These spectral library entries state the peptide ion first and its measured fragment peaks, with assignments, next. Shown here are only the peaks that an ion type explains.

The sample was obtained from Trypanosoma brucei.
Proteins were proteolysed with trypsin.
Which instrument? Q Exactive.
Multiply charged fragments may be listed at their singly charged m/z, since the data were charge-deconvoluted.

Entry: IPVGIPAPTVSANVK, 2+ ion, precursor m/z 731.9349
129.103 28 y1-H2O
130.087 10 y1-NH3
147.113 25 y1
183.149 8 a2
211.144 13 b2
246.181 33 y2
254.148 34 int PVG
339.239 31 a4
367.235 52 b4
452.324 28 a5
480.320 13 b5
518.297 6 y5
815.468 19 y8
983.554 100 y10
1153.660 7 y12
Confidence: 0.99

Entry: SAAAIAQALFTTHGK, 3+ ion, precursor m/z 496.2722
101.071 6 Q immonium
110.072 39 H immonium
115.087 10 int AA-CO
120.081 97 F immonium
129.103 45 y1-H2O
130.087 13 y1-NH3
131.082 100 a2
143.082 9 int AA
147.113 24 y1
157.134 16 int AI-CO
159.077 64 b2
185.128 18 int AI
187.108 6 y2-NH3
200.103 15 int AQ
204.135 6 y2
230.113 27 b3
256.166 24 int AAI
271.140 9 int AQA
301.152 10 b4
313.187 6 int IAQ
327.204 10 int AAAI
341.192 17 y3
442.238 8 y4
543.289 20 y5
690.353 36 y6
803.436 31 y7
874.480 29 y8
985.507 8 y9-NH3
1002.530 8 y9
1073.572 10 y10
Confidence: 0.99

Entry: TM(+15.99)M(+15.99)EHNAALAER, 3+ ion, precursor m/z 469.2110
102.055 9 E immonium
110.072 100 H immonium
158.093 11 y1-NH3
173.092 5 int AE-CO
175.119 50 y1
185.092 5 b2-CH4SO
201.088 5 int AE
231.080 4 b2-H2O
249.090 12 b2
375.199 51 y3
424.157 10 b7++
488.284 63 y4
559.316 34 y5
630.358 32 y6
644.284 14 y11-NH3++
652.791 4 y11++
712.268 6 b6-CH4SO
744.398 31 y7
776.272 23 b6
881.457 13 y8
1093.535 14 y10-CH4SO
1157.541 26 y10
1240.572 23 y11-CH4SO
Confidence: 0.99